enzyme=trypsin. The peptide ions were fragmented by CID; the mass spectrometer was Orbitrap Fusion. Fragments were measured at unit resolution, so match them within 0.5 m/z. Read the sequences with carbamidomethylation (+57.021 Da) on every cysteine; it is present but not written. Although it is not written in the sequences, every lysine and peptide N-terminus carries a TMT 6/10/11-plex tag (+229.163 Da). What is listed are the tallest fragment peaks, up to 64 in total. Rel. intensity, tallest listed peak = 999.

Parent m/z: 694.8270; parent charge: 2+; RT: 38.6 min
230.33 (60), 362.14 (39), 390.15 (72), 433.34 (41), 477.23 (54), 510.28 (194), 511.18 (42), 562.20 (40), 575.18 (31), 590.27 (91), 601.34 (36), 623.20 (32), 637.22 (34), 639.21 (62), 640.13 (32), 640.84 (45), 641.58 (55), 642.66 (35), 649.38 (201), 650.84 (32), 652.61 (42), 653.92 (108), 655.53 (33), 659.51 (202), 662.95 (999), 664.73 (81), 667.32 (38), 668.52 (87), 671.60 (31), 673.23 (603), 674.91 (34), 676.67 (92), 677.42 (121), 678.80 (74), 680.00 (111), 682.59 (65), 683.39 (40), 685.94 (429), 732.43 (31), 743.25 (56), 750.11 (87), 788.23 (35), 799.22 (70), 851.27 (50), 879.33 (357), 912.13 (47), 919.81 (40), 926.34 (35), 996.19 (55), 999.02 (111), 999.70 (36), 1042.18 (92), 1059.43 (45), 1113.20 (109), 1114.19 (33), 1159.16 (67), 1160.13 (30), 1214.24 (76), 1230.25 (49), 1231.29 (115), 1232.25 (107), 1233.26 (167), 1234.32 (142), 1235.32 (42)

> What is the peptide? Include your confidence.
* CSLCEYATR	99%

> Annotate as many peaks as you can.
mz,ion
510.28,y4+
639.21,y5+
799.22,y6+
912.13,y7+
999.02,y8+
390.15,b1+
590.27,b3+
750.11,b4+
879.33,b5+
1042.18,b6+
1113.20,b7+
1214.24,b8+
562.20,a3+
851.27,a5+
685.94,precursor-H2O++
511.18,y4+ isotope
640.13,y5+ isotope
1114.19,b7+ isotope

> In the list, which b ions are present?
b1, b3, b4, b5, b6, b7 and b8.

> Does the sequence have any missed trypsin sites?
Count: 0.

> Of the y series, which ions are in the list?
y4, y5, y6, y7 and y8.

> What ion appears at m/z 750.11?
The peak at m/z 750.11 is the ion b4+, which here means the first 4 residues (CSLC), charge 1+.